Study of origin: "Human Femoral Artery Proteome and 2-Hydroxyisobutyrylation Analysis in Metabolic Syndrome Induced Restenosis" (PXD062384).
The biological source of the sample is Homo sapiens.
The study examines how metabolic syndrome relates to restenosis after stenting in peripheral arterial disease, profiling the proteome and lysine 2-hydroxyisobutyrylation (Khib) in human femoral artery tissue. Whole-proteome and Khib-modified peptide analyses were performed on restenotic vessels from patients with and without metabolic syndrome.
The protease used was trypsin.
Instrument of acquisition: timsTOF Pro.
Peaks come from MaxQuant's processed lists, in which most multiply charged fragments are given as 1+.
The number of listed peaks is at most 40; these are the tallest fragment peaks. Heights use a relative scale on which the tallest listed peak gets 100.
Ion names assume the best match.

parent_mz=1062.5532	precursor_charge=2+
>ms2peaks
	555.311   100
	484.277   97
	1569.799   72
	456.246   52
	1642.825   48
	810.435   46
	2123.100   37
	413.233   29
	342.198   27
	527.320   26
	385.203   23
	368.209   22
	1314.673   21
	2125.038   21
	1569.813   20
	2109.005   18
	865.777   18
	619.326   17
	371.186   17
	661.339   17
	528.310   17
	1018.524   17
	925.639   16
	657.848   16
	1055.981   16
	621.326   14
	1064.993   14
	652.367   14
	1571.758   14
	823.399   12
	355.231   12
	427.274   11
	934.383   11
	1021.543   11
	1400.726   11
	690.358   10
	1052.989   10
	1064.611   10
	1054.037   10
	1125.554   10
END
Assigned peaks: y10 (1018.524), y13 (1314.673), y13(2+) (657.848), y16 (1569.799), b3 (342.198), b5 (484.277), b6 (555.311), b7 (652.367), b9 (810.435), a6 (527.320), precursor-17(2+) (1054.037)
Top hit: LEVAAAPGTPAQPVAMSLSADK (0.90)
Chemical formula: C92H154N24O31S | Theoretical neutral mass: 2123.0933 Da | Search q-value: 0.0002 | Order not shown by the fragments: L1-V3, G8-T9, P10-Q12, P13-K22